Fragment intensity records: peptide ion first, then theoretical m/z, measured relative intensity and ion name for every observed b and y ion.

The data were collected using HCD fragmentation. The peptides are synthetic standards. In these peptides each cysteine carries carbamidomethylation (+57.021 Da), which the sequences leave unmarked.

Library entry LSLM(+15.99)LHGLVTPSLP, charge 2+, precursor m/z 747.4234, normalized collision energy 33
116.071  999 [y1+];
201.123  102 [b2+];
229.155  330 [y2+];
314.207  67 [b3+];
384.707  32 [b7++];
413.239  206 [y4+];
441.249  51 [b8++];
461.243  68 [b4+];
490.784  59 [b9++];
514.287  34 [y5+];
541.307  109 [b10++];
574.327  41 [b5+];
589.834  45 [b11++];
633.350  25 [b12++];
711.386  228 [b6+];
768.407  283 [b7+];
881.491  516 [b8+];
980.560  727 [b9+];
1081.607  457 [b10+];
1265.692  162 [b12+];
1378.776  90 [b13+];
1380.755  30 [y13+]

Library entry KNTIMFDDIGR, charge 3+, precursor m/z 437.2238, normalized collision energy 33
175.119  869 [y1+];
232.140  518 [y2+];
243.145  266 [b2+];
344.193  60 [b3+];
345.224  999 [y3+];
457.277  364 [b4+];
460.251  691 [y4+];
568.276  60 [b10++];
575.278  887 [y5+];
588.317  331 [b5+];
722.347  490 [y6+];
853.387  49 [y7+];
965.440  37 [b8+]

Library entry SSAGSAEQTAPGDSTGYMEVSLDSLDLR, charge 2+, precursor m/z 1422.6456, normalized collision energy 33
175.119  222 [y1+];
288.203  999 [y2+];
303.130  64 [b4+];
403.230  115 [y3+];
590.242  116 [b7+];
603.346  639 [y5+];
718.300  84 [b8+];
718.373  155 [y6+];
831.457  114 [y7+];
890.385  135 [b10+];
918.489  583 [y8+];
1017.557  306 [y9+];
1146.600  239 [y10+];
1277.641  164 [y11+];
1440.704  113 [y12+];
1497.725  164 [y13+];
1598.773  133 [y14+];
1685.805  357 [y15+];
1954.906  540 [y18+]

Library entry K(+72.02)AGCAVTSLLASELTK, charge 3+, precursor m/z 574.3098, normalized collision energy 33
147.113  342 [y1+];
248.160  82 [y2+];
272.160  180 [b2+];
289.163  999 [y5++];
329.182  293 [b3+];
361.245  54 [y3+];
481.282  71 [y9++];
577.319  74 [y5+];
648.356  205 [y6+];
761.440  193 [y7+];
961.556  58 [y9+]

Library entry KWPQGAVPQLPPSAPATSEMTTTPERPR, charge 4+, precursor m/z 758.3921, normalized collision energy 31
175.119  172 [y1+];
214.640  41 [y3++];
272.172  131 [y2+];
299.161  3 [b5++];
334.679  12 [b6++];
428.273  58 [y3+];
432.740  6 [b8++];
469.230  27 [y12+++];
479.259  3 [y8++];
496.769  29 [b9++];
525.259  74 [y14+++];
540.293  9 [b4+];
553.311  79 [b10++];
557.315  17 [y4+];
610.300  243 [y17+++];
642.651  999 [y18+++];
668.352  68 [b6+];
703.341  33 [y12++];
738.859  31 [y13++];
755.416  3 [y6+];
767.420  332 [b7+];
787.386  141 [y14++];
822.904  139 [y15++];
864.473  7 [b8+];
866.420  57 [y16++];
914.947  491 [y17++];
920.466  79 [b26+++];
957.511  46 [y8+];
963.473  953 [y18++];
992.531  243 [b9+];
1020.015  103 [y19++];
1105.615  236 [b10+];
1132.571  36 [y21++];
1217.594  43 [y10+];
1237.623  11 [b24++];
1358.690  5 [y26++];
1428.721  11 [b27++];
1457.790  6 [b14+]

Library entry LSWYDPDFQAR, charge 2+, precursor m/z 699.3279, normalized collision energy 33
175.119  54 [y1+];
201.123  37 [b2+];
246.156  19 [y2+];
367.185  31 [y6++];
374.215  22 [y3+];
387.203  23 [b3+];
424.698  5 [y7++];
521.283  212 [y4+];
636.310  30 [y5+];
665.293  5 [b5+];
733.363  999 [y6+];
848.390  278 [y7+];
1011.453  285 [y8+];
1197.532  55 [y9+];
1284.564  43 [y10+]